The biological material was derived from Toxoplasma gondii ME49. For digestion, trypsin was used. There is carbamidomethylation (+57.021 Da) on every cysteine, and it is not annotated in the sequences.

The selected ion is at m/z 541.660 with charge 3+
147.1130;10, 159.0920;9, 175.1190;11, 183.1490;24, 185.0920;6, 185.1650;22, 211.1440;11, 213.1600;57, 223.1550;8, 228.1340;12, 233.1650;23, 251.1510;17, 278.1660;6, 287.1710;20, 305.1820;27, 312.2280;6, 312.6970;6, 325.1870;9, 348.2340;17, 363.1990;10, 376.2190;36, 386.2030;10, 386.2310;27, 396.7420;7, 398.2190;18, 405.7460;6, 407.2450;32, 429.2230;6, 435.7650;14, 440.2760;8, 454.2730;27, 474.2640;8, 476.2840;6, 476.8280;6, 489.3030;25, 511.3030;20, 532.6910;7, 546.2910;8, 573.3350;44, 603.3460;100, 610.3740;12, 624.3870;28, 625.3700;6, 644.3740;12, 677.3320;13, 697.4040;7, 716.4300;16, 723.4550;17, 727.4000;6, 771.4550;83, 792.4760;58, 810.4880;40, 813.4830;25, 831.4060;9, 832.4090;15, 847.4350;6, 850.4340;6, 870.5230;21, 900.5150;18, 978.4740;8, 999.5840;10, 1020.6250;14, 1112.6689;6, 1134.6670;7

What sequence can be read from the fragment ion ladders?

The precursor's neutral mass is 1621.958 Da, given m/z 541.660 and charge 3+.

y series from the C-terminal end, starting value H2O + H+ (19.018):
y1 147.1130: +128.0952 = K
y3 305.1820: +158.0690 = maybe A + S, or G + T; order not shown
y4 376.2190: +71.0370 = A
y5 489.3030: +113.0840 = L/I
y6 603.3460: +114.0430 = N
y7 716.4300: +113.0840 = L/I
y8 813.4830: +97.0530 = P
y9 900.5150: +87.0320 = S
y10 999.5840: +99.0690 = V
y11 1112.6689: +113.0849 = L/I
Interval from the last y ion to the full peptide (MH+): 510.30 = a gap (residues unknown)

Starting from a proton (1.007), the b series reads from the N-terminus:
b ion 511.3030: +510.2957 = a gap (residues unknown)
b ion 624.3870: +113.0840 = L/I
b ion 723.4550: +99.0680 = V
b ion 810.4880: +87.0330 = S
b ion 1020.6250: +210.1370 = maybe L/I + P; order not shown
b ion 1134.6670: +114.0420 = N

These singly charged ions give only part of the sequence: [510.2957 Da]LVSPLNLA[158.0690 Da]K. Any L could be I.

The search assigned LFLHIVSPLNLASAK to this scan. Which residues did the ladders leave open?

LFLH accounts for the 510.2957 gap (calc. 510.295).
SA accounts for the 158.0690 gap (calc. 158.069).
Its calculated mass is 1621.956 Da, and the precursor gives 1621.958.

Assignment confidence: secure, 99%
Assigned peaks: 147.11 y1 | 183.15 int(PL-CO) | 185.09 int(SP) | 185.17 int(IV-CO) | 211.14 int(PL) | 213.16 int(IV) | 223.16 int(LH-CO) | 228.13 int(LN) | 233.17 a2 | 251.15 int(LH) | 287.17 y3-H2O | 305.18 y3 | 312.70 b5++ | 325.19 int(PLN) | 376.22 y4 | 386.20 int(NLAS) | 396.74 b7-H2O++ | 398.22 int(FLH) | 405.75 b7++ | 407.25 y8++ | 454.27 b8++ | 489.30 y5 | 511.30 b4 | 603.35 y6 | 624.39 b5 | 625.37 y12++ | 716.43 y7 | 723.46 b6 | 792.48 b7-H2O | 810.49 b7 | 813.48 y8 | 900.52 y9 | 999.58 y10 | 1020.63 b9 | 1112.67 y11 | 1134.67 b10